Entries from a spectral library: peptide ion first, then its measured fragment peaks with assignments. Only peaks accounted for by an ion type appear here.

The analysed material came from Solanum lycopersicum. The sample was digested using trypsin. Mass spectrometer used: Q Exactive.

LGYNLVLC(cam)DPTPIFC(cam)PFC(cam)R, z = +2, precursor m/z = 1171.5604
136.076 11 Imm-Y
175.120 4 y1
228.134 13 int. NL
278.114 4 int. YN
327.202 6 int. NLV
335.137 14 int. GYN
391.199 5 int. YNL
448.219 26 b4
533.307 7 a5
544.280 11 b5-NH3
561.303 16 b5
579.272 17 y4
643.348 13 b6-NH3
660.371 12 b6
739.300 14 y5
886.372 11 y6
1096.510 28 y8
1294.607 100 y10
1409.632 21 y11
1569.660 34 y12
1682.746 40 y13
1683.753 49 y13 iso1
1781.820 11 y14
1782.833 22 y14 iso1
Confidence: 99%

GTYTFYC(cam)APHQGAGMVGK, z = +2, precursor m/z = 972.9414
136.076 66 Imm-Y
204.134 33 y2
304.130 34 b3-H2O
405.179 17 b4-H2O
552.245 11 b5-H2O
619.324 15 y7
747.381 11 y8
884.440 19 y9
981.498 100 y10
1052.528 39 y11
1212.552 46 y12
1375.626 56 y13
1522.692 17 y14
Confidence: 99%